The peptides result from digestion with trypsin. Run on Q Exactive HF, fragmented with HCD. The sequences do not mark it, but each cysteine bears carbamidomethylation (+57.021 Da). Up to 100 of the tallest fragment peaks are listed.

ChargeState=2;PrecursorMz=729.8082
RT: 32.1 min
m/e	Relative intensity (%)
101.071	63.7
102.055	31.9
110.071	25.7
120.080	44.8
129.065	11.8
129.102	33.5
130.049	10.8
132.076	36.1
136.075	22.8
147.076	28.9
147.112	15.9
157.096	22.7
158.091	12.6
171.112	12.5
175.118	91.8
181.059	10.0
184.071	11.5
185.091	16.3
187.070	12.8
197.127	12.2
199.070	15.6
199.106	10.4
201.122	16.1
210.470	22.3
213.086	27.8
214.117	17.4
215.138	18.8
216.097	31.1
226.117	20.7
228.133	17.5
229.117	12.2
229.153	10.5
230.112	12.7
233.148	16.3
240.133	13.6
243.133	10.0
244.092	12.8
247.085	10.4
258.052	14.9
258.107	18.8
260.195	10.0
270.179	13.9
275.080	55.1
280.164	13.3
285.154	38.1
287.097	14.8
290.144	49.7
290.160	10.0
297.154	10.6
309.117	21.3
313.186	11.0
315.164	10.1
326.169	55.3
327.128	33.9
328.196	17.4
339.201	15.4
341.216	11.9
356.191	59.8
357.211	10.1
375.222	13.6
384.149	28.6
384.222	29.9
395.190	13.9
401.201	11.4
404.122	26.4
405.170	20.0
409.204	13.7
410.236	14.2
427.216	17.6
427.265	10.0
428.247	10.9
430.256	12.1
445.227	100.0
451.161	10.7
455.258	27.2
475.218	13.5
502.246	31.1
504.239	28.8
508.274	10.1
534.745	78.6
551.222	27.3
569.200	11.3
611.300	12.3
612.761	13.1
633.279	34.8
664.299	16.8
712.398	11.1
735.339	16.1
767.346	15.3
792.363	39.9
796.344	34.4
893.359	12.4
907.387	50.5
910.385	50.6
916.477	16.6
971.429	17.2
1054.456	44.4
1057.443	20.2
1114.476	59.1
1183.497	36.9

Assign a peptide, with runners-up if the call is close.
ESQGFNYEVDDR (99%)

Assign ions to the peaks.
y(1)+ = 175.118 | y(2)+ = 290.144 | y(3)+ = 405.170 | y(4)+ = 504.239 | y(5)+ = 633.279 | y(6)+ = 796.344 | y(7)+ = 910.385 | y(8)+ = 1057.443 | y(9)+ = 1114.476 | y(1)-NH3+ = 158.091 | y(7)-NH3+ = 893.359 | y(10)-H2O++ = 612.761 | b(2)-H2O+ = 199.070 | b(3)-H2O+ = 327.128 | b(4)-H2O+ = 384.149 | a(1)+ = 102.055 | imm Q = 101.071 | imm F = 120.080 | imm Y = 136.075

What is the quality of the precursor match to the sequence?
With a calculated m/z of 729.8102, the error comes to -2.8 ppm.

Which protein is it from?
NADH dehydrogenase [ubiquinone] iron-sulfur protein 4, mitochondrial (LOC116296806, A0A6P8I6V3, Actinia tenebrosa), residues 133 to 144.

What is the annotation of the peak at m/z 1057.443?
You are looking at y(8)+ at m/z 1057.443, which corresponds to the last 8 residues (FNYEVDDR), charge 1+.